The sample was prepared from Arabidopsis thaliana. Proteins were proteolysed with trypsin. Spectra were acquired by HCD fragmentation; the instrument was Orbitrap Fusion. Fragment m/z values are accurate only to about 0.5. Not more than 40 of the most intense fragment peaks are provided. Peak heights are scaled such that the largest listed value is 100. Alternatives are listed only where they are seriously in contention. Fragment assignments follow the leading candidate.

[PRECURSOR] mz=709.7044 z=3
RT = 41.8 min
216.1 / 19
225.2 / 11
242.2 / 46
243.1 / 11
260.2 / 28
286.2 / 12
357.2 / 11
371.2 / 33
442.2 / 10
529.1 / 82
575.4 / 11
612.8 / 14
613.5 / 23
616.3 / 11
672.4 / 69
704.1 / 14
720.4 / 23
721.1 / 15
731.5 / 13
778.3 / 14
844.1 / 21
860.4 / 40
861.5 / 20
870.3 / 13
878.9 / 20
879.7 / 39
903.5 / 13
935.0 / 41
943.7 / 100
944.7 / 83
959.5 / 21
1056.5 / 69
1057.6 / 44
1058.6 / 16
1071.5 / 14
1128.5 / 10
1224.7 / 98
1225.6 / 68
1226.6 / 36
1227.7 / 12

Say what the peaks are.
b2-NH3+ 225.2
b2+ 242.2
y2+ 260.2
b3+ 371.2
b4+ 442.2
y9++ 529.1
y11++ 612.8
y5+ 616.3
y18+++ 672.4
y13++ 720.4
y6+ 731.5
y14++ 778.3
y7+ 860.4
y7+ isotope 861.5
y16++ 878.9
b8+ 903.5
b17++ 935.0
y17++ 943.7
y8+ 959.5
y9+ 1056.5
y9+ isotope 1057.6
b10+ 1071.5
y11+ 1224.7
y11+ isotope 1225.6

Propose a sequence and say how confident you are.
LKEAMDSKPAPVEDNLELK
Est. probability: 99%

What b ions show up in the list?
b2, b3, b4, b8, b10 and b17.

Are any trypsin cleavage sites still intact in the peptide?
Yes: after K2 (1 in all).

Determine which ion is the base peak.
m/z 943.7 = y17++; the last 17 residues (EAMDSKPAPVEDNLELK), charge 2+.

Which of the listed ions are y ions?
y2, y5, y6, y7, y8, y9, y11, y13, y14, y16, y17 and y18.